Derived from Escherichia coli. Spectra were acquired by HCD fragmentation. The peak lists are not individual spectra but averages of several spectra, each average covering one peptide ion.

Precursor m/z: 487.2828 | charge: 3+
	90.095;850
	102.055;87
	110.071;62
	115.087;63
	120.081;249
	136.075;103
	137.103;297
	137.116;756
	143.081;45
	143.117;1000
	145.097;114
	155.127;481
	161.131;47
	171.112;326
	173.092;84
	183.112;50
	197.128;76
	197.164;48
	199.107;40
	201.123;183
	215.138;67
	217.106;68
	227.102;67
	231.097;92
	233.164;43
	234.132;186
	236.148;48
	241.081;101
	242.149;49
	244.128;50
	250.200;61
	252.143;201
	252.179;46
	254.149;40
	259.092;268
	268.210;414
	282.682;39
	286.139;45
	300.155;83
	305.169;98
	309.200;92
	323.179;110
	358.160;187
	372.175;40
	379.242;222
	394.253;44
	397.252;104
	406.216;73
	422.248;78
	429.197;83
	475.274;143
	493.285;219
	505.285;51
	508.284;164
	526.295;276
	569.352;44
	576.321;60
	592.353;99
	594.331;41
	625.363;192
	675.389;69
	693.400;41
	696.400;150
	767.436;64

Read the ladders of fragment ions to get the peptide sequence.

From precursor m/z 487.2828 and charge 3+, the neutral mass comes to 1458.827 Da.

The y ions, taken from the C-terminus, build up from water plus a proton (19.018):
y1 155.127: +136.109 = K(+8.01)
y2 268.210: +113.083 = L/I
y3 397.252: +129.042 = E
y4 526.295: +129.043 = E
y5 625.363: +99.068 = V
y6 696.400: +71.037 = A
y7 767.436: +71.036 = A
Last y ion to MH+: 692.40 = an unread stretch

From a start of one proton (1.007), the b ions read from the N-terminal end:
b2 171.112: +170.105 = tentatively A + V, or G + L/I, order unknown
b3 286.139: +115.027 = D
b4 422.248: +136.109 = K(+8.01)
b5 493.285: +71.037 = A
b6 592.353: +99.068 = V
b7 693.400: +101.047 = T

Reading, N- to C-terminus: (170.105 Da)DK[Label:13C(6)15N(2)]AVTAAVEELK[Label:13C(6)15N(2)] (unresolved stretches are given as masses). L = Leu or Ile.

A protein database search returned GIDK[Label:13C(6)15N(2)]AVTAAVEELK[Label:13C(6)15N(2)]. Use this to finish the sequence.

- GI: calculated 170.106, observed 170.105
Whole peptide: calculated 1458.826 Da, measured 1458.827.

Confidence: high, 99%
Ion assignments: 102.055 imm(E), 115.087 int. AA-CO, 137.116 y1-H2O+, 143.081 int. AA, 143.117 a2+, 145.097 int. TA-CO, 155.127 y1+, 171.112 b2+, 173.092 int. TA, 183.112 int. VT-H2O, 201.123 int. VT, 231.097 int. EE-CO, 241.081 int. EE-H2O, 242.149 int. AAV, 244.128 int. TAA, 250.200 y2-H2O+, 252.143 int. DK[Label:13C(6)15N(2)], 259.092 int. EE, 268.210 y2+, 286.139 b3+, 300.155 int. AVE, 323.179 int. DK[Label:13C(6)15N(2)]A, 358.160 int. VEE, 372.175 int. EEL, 379.242 y3-H2O+, 394.253 a4+, 397.252 y3+, 422.248 b4+, 429.197 int. AVEE, 475.274 b5-H2O+, 493.285 b5+, 508.284 y4-H2O+, 526.295 y4+, 592.353 b6+, 625.363 y5+, 675.389 b7-H2O+, 693.400 b7+, 696.400 y6+, 767.436 y7+